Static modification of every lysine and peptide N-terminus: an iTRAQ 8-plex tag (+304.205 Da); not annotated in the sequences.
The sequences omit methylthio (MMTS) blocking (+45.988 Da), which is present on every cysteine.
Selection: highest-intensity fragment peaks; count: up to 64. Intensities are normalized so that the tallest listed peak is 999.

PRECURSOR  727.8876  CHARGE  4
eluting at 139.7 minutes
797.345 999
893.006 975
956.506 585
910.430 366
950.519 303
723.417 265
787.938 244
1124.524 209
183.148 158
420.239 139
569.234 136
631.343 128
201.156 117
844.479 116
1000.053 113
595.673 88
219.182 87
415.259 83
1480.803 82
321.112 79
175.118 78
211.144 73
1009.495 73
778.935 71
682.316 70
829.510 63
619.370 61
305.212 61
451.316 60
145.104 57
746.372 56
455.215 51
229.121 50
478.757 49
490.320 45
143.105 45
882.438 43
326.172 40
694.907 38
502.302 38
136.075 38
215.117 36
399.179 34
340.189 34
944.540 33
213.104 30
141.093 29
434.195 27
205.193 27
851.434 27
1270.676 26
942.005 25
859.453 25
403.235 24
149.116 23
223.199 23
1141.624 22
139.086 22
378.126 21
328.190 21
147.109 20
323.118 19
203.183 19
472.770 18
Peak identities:
m/z 175.12: y1
m/z 403.24: y3
m/z 502.30: y4
m/z 631.34: y5
m/z 746.37: y6
m/z 859.45: y7
m/z 956.51: y8
m/z 478.76: y8++
m/z 694.91: y9++
m/z 723.42: y10++
m/z 787.94: y11++
m/z 844.48: y12++
m/z 893.01: y13++
m/z 595.67: y13+++
m/z 950.52: y14++
m/z 1000.05: y15++
m/z 420.24: b1
m/z 569.23: b2
m/z 682.32: b3
m/z 797.35: b4
m/z 910.43: b5
m/z 1009.50: b6
m/z 1124.52: b7
m/z 778.94: y11-H2O++
m/z 942.01: y14-NH3++
m/z 882.44: a5
m/z 183.15: internal PI-CO
m/z 211.14: internal PI
m/z 326.17: internal DPI
m/z 340.19: internal PIE
m/z 455.22: internal DPIE
m/z 619.37: internal EGK
m/z 829.51: internal PIEGK
m/z 305.21: whole tag
Proposed sequence: DCLDIVDPIEGKPLDEVVER
Certainty: very high
Modified residues: only the fixed ones
Matched intensity: 83%
Backbone bonds with an ion: 18 of 19
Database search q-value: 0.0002
Observed mass: 2907.521 Da
Stretches of unproven order: V18-E19

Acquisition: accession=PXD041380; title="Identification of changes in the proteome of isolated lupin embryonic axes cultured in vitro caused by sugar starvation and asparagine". Species in the dataset: Lupinus albus and Lupinus mutabilis. Digestion was done with trypsin. The spectra were recorded on Q Exactive.